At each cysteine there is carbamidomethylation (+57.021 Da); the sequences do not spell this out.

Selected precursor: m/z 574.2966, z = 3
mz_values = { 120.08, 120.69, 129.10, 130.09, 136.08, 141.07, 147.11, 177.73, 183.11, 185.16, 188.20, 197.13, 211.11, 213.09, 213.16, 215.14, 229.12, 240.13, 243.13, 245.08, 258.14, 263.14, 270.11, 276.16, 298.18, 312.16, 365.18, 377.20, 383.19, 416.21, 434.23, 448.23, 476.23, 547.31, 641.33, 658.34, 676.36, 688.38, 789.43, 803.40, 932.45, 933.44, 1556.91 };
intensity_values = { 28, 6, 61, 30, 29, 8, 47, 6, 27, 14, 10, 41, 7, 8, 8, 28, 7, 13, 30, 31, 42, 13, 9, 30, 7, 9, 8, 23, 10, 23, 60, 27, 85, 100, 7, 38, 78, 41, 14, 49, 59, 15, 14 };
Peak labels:
mz,ion
147.11,y1
276.16,y2
377.20,y3
434.23,y4
547.31,y5
676.36,y6
789.43,y7
211.11,b2
476.23,b4
688.38,b6
803.40,b7
932.45,b8
129.10,y1-H2O
130.09,y1-NH3
258.14,y2-H2O
416.21,y4-H2O
658.34,y6-H2O
183.11,a2
448.23,a4
185.16,int. VI-CO
213.16,int. VI
215.14,int. EI-CO
229.12,int. ID
243.13,int. EI
245.08,int. DE
ID: (pyro)-QVQHVIDEIELGTEK
How sure: very strong, 99%
Competing matches: none in contention
Modified residues: cyclisation to pyroglutamate on the N-terminus
Molecular formula: C75H121N19O27
Calculated monoisotopic mass: 1719.8679 Da
Error: +0.0 ppm
Intensity explained: 80%
Backbone bonds with an ion: 11 of 14
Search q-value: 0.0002
Taxon: Sordaria macrospora

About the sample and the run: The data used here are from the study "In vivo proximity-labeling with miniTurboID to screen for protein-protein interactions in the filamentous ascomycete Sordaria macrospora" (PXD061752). The sample originates from Sordaria macrospora. Mycelium grown 3 days in BMM, biotin pulse; lysis, Strep-Tactin affinity capture of biotinylated proteins, SDS-PAGE, in-gel trypsin digestion, C18 StageTips; nanoLC C18 on Q Exactive HF, data-dependent top10 HCD; MaxQuant LFQ. Conditions of this sample: material: mycelium, biotin affinity-enriched proteins; medium: Biomalt maize medium. The proteins were cleaved with trypsin. Instrument of acquisition: Q Exactive HF. Multiply charged fragments may be listed at their singly charged m/z, since the data were charge-deconvoluted.